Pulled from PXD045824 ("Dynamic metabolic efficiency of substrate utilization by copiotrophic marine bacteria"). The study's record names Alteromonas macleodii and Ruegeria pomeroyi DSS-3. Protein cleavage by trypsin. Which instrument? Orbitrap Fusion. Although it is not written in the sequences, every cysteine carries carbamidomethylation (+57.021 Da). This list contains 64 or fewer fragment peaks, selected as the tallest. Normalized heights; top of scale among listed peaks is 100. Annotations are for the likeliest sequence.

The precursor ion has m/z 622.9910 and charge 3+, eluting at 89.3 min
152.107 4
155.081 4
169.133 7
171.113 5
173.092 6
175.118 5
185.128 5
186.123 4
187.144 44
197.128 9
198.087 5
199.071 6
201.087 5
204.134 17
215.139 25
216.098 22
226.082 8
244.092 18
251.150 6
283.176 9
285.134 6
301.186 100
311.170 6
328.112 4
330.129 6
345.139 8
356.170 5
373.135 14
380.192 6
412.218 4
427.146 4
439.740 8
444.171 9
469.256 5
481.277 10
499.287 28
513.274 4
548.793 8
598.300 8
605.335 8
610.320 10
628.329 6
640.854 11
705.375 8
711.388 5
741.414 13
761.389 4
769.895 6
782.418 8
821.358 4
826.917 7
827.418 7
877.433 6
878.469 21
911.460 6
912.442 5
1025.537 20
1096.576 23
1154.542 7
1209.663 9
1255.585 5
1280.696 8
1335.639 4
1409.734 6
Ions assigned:
204.134,y2
301.186,y3
499.287,y5
628.329,y6
741.414,y7
878.469,y8
439.740,y8 2+
1025.537,y9
513.274,y9 2+
1096.576,y10
548.793,y10 2+
1209.663,y11
605.335,y11 2+
1280.696,y12
640.854,y12 2+
1409.734,y13
705.375,y13 2+
769.895,y14 2+
826.917,y15 2+
877.433,y16 2+
215.139,b2
186.123,y2-H2O
283.176,y3-H2O
481.277,y5-H2O
610.320,y6-H2O
761.389,y14-NH3 2+
197.128,b2-H2O
311.170,b3-H2O
187.144,a2
155.081,int. PG
173.092,int. EA-CO
185.128,int. AL
198.087,int. TN-H2O
201.087,int. EA
216.098,int. TN
226.082,int. NE-H2O
244.092,int. NE
251.150,int. HL
285.134,int. FH
330.129,int. EEA
345.139,int. TNE
356.170,int. AFH
373.135,int. NEE
380.192,int. HLE
444.171,int. NEEA
469.256,int. LAFH
827.418,y15 2+ isotope
Likeliest peptide: ITNEEALAFHLEPTPGK - 0.99
PTMs: none
Theoretical neutral mass: 1865.9523 Da
Error: -0.6 ppm
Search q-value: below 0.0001
From protein: NADP-dependent malic enzyme (maeB, Q5LWG9)
Location: 6-22
Species: Ruegeria pomeroyi